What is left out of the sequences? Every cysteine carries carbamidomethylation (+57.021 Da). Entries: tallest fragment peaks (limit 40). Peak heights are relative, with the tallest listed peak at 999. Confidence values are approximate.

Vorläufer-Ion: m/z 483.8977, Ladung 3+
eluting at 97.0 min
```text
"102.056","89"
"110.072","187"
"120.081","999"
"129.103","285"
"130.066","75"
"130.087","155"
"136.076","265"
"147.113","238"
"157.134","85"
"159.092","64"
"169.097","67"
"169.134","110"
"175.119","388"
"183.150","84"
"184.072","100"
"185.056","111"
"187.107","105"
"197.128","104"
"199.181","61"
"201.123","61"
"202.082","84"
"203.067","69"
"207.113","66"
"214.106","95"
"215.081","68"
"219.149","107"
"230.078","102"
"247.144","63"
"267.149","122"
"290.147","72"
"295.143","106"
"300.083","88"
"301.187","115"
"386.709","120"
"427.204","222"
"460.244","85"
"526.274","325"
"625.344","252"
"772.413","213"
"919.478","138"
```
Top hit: NDSDVFFVVHDR 99%
PTMs: none | Molecular formula: C64H92N18O21 | Theoretical neutral mass: 1448.6684 Da | Mass error: +1.9 ppm | Intensity explained: 64% | Taxon: Caenorhabditis elegans | Order not shown by the fragments: N1-D2, S3-V5
Labelled peaks: 120.08 is immonium F, 175.12 is y1, 526.27 is y4, 625.34 is y5, 427.20 is y3, 772.41 is y6, 110.07 is immonium H, 919.48 is y7, 267.15 is int. FF-28, 386.71 is y6^2+, 185.06 is int. DS-18, 219.15 is int. VF-28, 295.14 is int. FF, 230.08 is b2, 214.11 is y3^2+, 300.08 is b3-17, 460.24 is y7^2+, 202.08 is a2, 290.15 is y2, 203.07 is int. DS, 247.14 is int. VF

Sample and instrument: Organisms in this study: Caenorhabditis elegans and Homo sapiens. Digested with trypsin. MS/MS on Q Exactive HF, fragmentation by HCD.